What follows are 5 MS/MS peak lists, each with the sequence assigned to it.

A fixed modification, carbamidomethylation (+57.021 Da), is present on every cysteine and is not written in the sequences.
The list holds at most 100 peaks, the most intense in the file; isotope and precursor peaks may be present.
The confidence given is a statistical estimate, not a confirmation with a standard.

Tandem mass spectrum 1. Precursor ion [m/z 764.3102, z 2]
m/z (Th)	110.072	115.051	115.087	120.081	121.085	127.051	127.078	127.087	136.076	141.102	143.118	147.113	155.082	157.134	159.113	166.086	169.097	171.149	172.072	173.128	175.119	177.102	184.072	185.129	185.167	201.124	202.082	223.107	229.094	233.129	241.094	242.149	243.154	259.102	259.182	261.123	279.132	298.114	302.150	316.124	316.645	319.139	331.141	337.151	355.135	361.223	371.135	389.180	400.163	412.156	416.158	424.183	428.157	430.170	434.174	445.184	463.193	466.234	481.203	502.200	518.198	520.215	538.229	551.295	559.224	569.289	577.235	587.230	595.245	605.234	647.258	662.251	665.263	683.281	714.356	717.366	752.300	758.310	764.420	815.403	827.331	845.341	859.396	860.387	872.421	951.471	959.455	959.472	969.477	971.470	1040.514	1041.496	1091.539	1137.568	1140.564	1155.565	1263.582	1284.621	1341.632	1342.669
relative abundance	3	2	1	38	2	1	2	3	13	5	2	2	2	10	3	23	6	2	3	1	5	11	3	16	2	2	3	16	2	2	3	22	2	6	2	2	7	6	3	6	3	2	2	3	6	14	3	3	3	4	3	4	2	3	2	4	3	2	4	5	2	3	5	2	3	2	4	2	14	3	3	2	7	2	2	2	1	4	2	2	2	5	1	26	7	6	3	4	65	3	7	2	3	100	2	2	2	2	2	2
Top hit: GGGGSFGYSYGGGSGGGF
Confidence in the match: almost certain, 99%
Termini: one end was not made by the enzyme
Assigned peaks: immonium F at 120.081; y1+ at 166.086; y2+ at 223.107; y8+ at 595.245; immonium Y at 136.076; b8-H2O+ at 665.263; internal GGGS at 259.102; b5+ at 316.124; b5-H2O+ at 298.114; y7+ at 538.229; y10+ at 845.341; b7-H2O+ at 502.200; b6-H2O+ at 445.184; y6+ at 481.203; y8-H2O+ at 577.235; y9+ at 758.310; y5+ at 424.183; y4+ at 337.151; b7+ at 520.215; b3+ at 172.072; b6+ at 463.193; internal GGS-H2O at 184.072; internal GGS at 202.082; b4+ at 229.094; immonium F M+1 at 121.085; y4-H2O+ at 319.139; y10-H2O+ at 827.331; b8+ at 683.281; b2+ at 115.051; b9-H2O+ at 752.300

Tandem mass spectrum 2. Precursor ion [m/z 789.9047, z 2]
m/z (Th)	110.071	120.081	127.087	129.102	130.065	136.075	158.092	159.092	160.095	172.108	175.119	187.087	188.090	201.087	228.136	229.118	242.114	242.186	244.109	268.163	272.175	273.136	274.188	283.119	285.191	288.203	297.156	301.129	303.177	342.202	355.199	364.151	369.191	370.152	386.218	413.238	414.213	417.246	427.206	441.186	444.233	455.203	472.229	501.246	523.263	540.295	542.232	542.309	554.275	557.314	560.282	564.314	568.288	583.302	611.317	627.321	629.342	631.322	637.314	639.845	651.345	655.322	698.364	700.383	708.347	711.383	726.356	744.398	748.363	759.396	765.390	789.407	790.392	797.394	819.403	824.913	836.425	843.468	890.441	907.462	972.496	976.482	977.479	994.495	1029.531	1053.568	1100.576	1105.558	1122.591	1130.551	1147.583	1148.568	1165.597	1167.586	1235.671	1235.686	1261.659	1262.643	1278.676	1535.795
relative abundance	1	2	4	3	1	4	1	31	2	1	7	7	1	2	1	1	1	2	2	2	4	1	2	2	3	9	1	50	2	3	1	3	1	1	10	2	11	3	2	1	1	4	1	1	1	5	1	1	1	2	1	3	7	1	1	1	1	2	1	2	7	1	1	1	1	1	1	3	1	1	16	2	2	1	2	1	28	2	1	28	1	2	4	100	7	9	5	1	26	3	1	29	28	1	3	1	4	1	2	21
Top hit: AEYLAGEVLAAADAGR selected as M+2
Confidence in the match: highly likely, 90%
Assigned peaks: y1+ at 175.119; y11+ at 1029.531; y12+ at 1100.576; immonium Y at 136.075; y8+ at 744.398; b3+ at 364.151; y9+ at 843.468; y9-H2O++ at 413.238; b2+ at 201.087; y7+ at 631.322; y3+ at 303.177; y6+ at 560.282; y1-NH3+ at 158.092

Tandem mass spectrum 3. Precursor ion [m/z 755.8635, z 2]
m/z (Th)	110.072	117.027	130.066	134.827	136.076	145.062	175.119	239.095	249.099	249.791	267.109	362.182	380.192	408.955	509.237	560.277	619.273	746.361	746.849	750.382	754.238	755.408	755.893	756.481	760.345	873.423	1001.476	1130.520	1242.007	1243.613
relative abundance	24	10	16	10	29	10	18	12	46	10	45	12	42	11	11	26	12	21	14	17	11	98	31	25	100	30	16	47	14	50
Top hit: EHLEQLPTEEER selected as M+1
Confidence in the match: almost certain, 99%
Assigned peaks: y6+ at 760.345; y10+ at 1243.613; y9+ at 1130.520; b2-H2O+ at 249.099; b2+ at 267.109; b3+ at 380.192; y7+ at 873.423; immonium H at 110.072; precursor-H2O++ at 746.361; y1+ at 175.119; b6+ at 750.382; y8+ at 1001.476; precursor-NH3++ at 746.849; b5-H2O+ at 619.273; b3-H2O+ at 362.182; b4+ at 509.237

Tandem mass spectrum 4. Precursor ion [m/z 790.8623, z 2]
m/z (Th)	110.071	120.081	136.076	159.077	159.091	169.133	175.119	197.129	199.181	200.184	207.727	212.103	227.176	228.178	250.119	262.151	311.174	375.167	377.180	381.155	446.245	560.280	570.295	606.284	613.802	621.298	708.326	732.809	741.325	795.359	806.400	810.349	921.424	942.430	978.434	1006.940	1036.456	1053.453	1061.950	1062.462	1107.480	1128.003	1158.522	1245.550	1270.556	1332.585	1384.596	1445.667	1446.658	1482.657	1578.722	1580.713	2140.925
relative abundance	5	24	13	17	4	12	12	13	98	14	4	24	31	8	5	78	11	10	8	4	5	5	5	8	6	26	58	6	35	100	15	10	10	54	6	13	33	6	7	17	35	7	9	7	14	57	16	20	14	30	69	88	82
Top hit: VPNYADDSLTQN[Deamidated]SR
Confidence in the match: almost certain, 99%
Assigned peaks: precursor+ at 1580.713; y2+ at 262.151; y13++ at 741.325; y10+ at 1107.480; y9+ at 1036.456; y12+ at 1384.596; y7+ at 806.400; y11+ at 1270.556; immonium Y at 136.076; b2+ at 197.129; a2+ at 169.133; y1+ at 175.119; b3+ at 311.174; internal PNY at 375.167; y8+ at 921.424; y3+ at 377.180; y5+ at 606.284; y13-NH3++ at 732.809

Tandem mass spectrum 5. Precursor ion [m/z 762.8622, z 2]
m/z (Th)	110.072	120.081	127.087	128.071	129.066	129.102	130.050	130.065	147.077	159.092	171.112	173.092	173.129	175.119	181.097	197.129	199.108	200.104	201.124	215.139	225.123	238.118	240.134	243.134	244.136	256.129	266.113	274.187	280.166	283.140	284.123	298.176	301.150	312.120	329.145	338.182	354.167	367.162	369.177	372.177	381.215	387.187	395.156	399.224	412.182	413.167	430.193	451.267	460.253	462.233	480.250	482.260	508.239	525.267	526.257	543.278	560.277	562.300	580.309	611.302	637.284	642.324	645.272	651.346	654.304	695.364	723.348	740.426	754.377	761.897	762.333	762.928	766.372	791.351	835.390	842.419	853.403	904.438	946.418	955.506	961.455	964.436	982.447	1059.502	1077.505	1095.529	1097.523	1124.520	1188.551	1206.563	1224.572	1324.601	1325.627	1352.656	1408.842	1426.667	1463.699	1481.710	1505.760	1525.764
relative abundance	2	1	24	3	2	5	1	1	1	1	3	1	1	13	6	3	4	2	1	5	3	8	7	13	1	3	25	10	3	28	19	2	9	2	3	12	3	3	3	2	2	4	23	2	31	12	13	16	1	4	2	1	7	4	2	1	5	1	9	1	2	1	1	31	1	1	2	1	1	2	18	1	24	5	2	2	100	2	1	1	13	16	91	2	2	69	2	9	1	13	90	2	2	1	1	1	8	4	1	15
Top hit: EK[Carbamyl]ELESDAELYR
Confidence in the match: highly likely, 90%
Assigned peaks: y7+ at 853.403; y8+ at 982.447; y10+ at 1224.572; y9+ at 1095.529; y5+ at 651.346; b3-H2O+ at 412.182; b2-H2O+ at 283.140; y6+ at 766.372; b2-NH3+ at 284.123; y3+ at 451.267; y8-H2O+ at 964.436; internal EL at 243.134; b3+ at 430.193; y1+ at 175.119; y10-H2O+ at 1206.563; y2+ at 338.182; b3-NH3+ at 413.167; y4+ at 580.309; b2+ at 301.150; internal EL-CO at 215.139; b4-H2O+ at 525.267; internal EL-H2O at 225.123; internal ELE-H2O at 354.167; y7-H2O+ at 835.390; internal ELE at 372.177; b4+ at 543.278; b5-H2O+ at 654.304; y4-H2O+ at 562.300; internal EL M+1 at 244.136

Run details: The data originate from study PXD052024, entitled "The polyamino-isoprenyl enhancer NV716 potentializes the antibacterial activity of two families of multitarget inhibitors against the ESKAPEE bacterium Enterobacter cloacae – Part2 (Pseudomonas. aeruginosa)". Species of origin: Pseudomonas aeruginosa BWHPSA046. The digesting enzyme was trypsin. The instrument was Q Exactive Plus. Peaks come from MaxQuant's processed lists, in which most multiply charged fragments are given as 1+.